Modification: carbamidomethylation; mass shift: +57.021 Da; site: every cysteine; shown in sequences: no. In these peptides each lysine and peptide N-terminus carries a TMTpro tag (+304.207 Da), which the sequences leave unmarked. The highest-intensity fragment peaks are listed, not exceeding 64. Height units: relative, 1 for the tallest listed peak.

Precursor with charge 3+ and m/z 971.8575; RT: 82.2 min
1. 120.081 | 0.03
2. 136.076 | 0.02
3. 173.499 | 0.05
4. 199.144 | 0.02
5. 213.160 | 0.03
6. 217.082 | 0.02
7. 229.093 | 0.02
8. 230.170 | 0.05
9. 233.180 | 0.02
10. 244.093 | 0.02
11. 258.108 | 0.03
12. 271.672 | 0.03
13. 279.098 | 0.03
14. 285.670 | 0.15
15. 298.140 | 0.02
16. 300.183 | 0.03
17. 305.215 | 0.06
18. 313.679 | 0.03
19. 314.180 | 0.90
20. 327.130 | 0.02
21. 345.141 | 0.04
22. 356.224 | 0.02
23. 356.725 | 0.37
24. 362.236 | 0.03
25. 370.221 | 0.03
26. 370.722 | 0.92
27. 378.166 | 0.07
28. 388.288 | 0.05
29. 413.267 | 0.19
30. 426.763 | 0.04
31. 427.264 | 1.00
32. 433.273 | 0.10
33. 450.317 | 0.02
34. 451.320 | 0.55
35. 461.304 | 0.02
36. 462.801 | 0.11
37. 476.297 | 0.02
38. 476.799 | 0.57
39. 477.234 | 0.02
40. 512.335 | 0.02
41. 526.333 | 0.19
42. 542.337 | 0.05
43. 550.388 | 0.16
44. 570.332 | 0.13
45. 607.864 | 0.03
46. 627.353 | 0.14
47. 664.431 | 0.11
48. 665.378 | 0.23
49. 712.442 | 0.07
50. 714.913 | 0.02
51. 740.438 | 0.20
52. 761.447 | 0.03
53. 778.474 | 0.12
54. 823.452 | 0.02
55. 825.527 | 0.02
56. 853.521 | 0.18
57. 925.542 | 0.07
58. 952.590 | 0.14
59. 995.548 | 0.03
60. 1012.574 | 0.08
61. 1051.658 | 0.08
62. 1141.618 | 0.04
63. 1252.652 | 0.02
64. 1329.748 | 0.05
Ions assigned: 451.32 [y1 +K], 550.39 [y2 +V], 664.43 [y3 +N], 778.47 [y4 +N], 925.54 [y5 +F], 1012.57 [y6 +S], 1141.62 [y7 +E], 362.24 [b1 +G], 433.27 [b2 +A], 570.33 [b3 +H], 285.67 [b3^2+], 627.35 [b4 +G], 314.18 [b4^2+], 740.44 [b5 +I], 370.72 [b5^2+], 853.52 [b6 +I], 427.26 [b6^2+], 952.59 [b7 +V], 476.80 [b7^2+], 1051.66 [b8 +V], 526.33 [b8^2+], 607.86 [b9^2+ +Y], 1329.75 [b10 +D], 665.38 [b10^2+], 714.91 [b11^2+ +V], 761.45 [y4-NH3], 995.55 [y6-NH3], 1252.65 [y8-NH3], 542.34 [a3], 712.44 [a5], 825.53 [a6], 199.14 [int VV], 213.16 [int IV], 217.08 [int TD], 229.09 [int NN], 244.09 [int DQ], 258.11 [int QE], 279.10 [int YD], 327.13 [int TDQ-H2O], 345.14 [int TDQ], 378.17 [int VYD], 477.23 [int VVYD], 120.08 [Imm-F], 136.08 [Imm-Y], 305.22 [intact tag]
Putative peptide: GAHGIIVVYDVTDQESFNNVK (confidence 99%)
Theoretical neutral mass: 2912.5529 Da; Mass error: -0.8 ppm; Bond coverage: 18 of 20; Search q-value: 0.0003; Neutral mass: 2912.551 Da

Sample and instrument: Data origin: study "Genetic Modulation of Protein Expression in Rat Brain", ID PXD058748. The sample comes from Rattus norvegicus. Conditions of this sample: material: whole brain. Enzyme used for proteolysis: trypsin. Spectra were acquired by HCD fragmentation; the instrument was Orbitrap Fusion.